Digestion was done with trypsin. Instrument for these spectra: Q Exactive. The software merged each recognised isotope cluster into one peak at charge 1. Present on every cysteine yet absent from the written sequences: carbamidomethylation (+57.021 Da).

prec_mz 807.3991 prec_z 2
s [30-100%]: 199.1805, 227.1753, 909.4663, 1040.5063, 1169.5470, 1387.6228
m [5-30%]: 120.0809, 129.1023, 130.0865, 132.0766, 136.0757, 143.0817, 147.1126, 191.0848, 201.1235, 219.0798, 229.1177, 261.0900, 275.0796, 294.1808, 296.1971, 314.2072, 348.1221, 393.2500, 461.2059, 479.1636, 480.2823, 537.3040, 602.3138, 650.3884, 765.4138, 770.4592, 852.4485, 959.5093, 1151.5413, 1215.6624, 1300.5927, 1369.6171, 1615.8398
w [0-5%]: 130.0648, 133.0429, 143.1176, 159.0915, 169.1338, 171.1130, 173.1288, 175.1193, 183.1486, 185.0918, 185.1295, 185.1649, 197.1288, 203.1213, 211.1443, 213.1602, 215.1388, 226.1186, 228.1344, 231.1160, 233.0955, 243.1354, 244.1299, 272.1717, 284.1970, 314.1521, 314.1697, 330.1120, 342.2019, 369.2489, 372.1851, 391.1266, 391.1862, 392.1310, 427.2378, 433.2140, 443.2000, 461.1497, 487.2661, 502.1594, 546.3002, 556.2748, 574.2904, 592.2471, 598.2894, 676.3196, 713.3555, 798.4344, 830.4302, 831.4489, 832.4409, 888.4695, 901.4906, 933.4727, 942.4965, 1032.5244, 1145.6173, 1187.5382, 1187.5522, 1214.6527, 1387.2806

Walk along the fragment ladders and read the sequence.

The precursor sits at m/z 807.3991 with charge 2+, so the neutral mass is 1612.784 Da.

y series, read from the C-terminus, beginning at water plus a proton (19.018):
y1 147.1126: +128.0948 = K
y2 294.1808: +147.0682 = F
y3 393.2500: +99.0692 = V
y4 480.2823: +87.0323 = S
y5 537.3040: +57.0217 = G
y6 650.3884: +113.0844 = L/I
y7 765.4138: +115.0254 = D
y8 852.4485: +87.0347 = S
y9 909.4663: +57.0178 = G
y10 1040.5063: +131.0400 = M
y11 1169.5470: +129.0407 = E
y12 1300.5927: +131.0457 = M
y13 1387.6228: +87.0301 = S
Difference between MH+ and the last y ion: 226.17 = perhaps L/I + L/I

b ladder as read from the N-terminus, with a proton (1.007) as the base:
b2 227.1753: +226.1680 = perhaps L/I + L/I
b3 314.2072: +87.0319 = S
b5 574.2904: +260.0832 = maybe E + M; order not shown

That gives <226.1680>SMEMGSDLGSVFK; these steps do not settle the rest. Leu and Ile weigh the same, so both are written L.

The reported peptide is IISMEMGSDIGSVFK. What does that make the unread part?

Gap 226.1680 -> II (226.168)
The peptide's calculated mass is 1612.784 Da.

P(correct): 99%
Annotation: immonium F (120.0809); y_1-H2O (129.1023); y_1-NH3 (130.0865); internal-IG-CO (143.1176); y_1 (147.1126); internal-IG (171.1130); internal-IS-CO (173.1288); internal-SM-CO (191.0848); a_2 (199.1805); internal-IS (201.1235); internal-SM (219.0798); internal-GSV-H2O (226.1186); b_2 (227.1753); internal-DI (229.1177); internal-ME-CO (233.0955); internal-GSV (244.1299); internal-ME (261.0900); y_2 (294.1808); b_3-H2O (296.1971); b_3 (314.2072); internal-SME-H2O (330.1120); internal-SME (348.1221); internal-MGSD (391.1266); internal-MEM (392.1310); y_3 (393.2500); b_4-H2O (427.2378); internal-ISME (461.2059); internal-SMEM (479.1636); y_4 (480.2823); y_5 (537.3040); b_5-H2O (556.2748); b_5 (574.2904); y_6 (650.3884); y_7 (765.4138); y_8 (852.4485); y_9 (909.4663); y_10 (1040.5063); y_11-H2O (1151.5413); y_11 (1169.5470); y_12 (1300.5927); y_13-H2O (1369.6171); y_13 (1387.6228)